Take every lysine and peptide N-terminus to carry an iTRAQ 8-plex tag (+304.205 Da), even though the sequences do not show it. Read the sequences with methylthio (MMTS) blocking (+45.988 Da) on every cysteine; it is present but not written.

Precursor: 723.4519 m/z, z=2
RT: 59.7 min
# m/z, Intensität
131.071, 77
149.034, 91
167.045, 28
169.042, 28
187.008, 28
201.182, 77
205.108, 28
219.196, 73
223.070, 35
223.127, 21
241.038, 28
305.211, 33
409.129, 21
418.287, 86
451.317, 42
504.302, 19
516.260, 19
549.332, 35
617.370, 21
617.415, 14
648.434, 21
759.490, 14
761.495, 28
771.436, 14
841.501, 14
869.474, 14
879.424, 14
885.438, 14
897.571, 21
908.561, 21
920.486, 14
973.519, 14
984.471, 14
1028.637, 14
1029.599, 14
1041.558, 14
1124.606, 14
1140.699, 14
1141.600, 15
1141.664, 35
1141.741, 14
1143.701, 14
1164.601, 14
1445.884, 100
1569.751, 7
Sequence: LMVIFSK
Conf.: 0.90
Could also be: none in contention
Mass error: -3.1 ppm | Bond coverage: 4 of 6 | Protein: 45 kDa calcium-binding protein (SDF4, Q9BRK5) | Residues: 103-109 | Measured neutral mass: 1444.889 Da | Order not shown by the fragments: L1-M2, V3-I4
Interpreted peaks: intact tag = 305.211, y(1) = 451.317, b(2) = 549.332, b(4) = 761.495, y(5) = 897.571, b(5) = 908.561

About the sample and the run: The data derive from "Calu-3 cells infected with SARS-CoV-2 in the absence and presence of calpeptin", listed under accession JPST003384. Source species: Homo sapiens. Enzyme: trypsin. Data acquired on TripleTOF 5600.